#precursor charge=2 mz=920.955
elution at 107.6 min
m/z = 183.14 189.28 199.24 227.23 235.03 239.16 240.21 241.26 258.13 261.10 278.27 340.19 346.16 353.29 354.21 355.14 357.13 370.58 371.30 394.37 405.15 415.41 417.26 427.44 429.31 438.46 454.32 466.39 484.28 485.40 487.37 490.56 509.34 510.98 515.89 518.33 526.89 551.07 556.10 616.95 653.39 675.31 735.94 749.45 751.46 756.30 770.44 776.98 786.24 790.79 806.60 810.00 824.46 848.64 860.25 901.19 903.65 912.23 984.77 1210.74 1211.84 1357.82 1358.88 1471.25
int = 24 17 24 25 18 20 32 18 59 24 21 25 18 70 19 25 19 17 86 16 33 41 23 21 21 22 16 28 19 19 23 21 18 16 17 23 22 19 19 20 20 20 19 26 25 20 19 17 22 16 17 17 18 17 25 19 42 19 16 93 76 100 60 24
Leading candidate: EQLIFPEITYDMVDK
Conf.: 90%
Other candidates: none in contention
Mods: none; Molecular formula: C84H129N17O27S; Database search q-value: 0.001; Protein match: Large ribosomal subunit protein uL5 (rplE, Q9RXJ0); Species: Deinococcus radiodurans; Order not fixed by the main ion series: E1-Q2, P6-E7, I8-T9, Y10-K15
Marked peaks: b2-18 = 240.21, b2 = 258.13, b3-18 = 353.29, b3 = 371.30, b4-18 = 466.39, b4 = 484.28, y12^2 = 735.94, y6 = 770.44, precursor-18^2 = 912.23, y8 = 984.77, y10 = 1210.74, y10 iso1 = 1211.84, y11 = 1357.82, y11 iso1 = 1358.88

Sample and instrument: Proteolytic enzyme: trypsin. Peptide fragmentation: HCD. Fragments were measured at unit resolution, so match them within 0.5 m/z.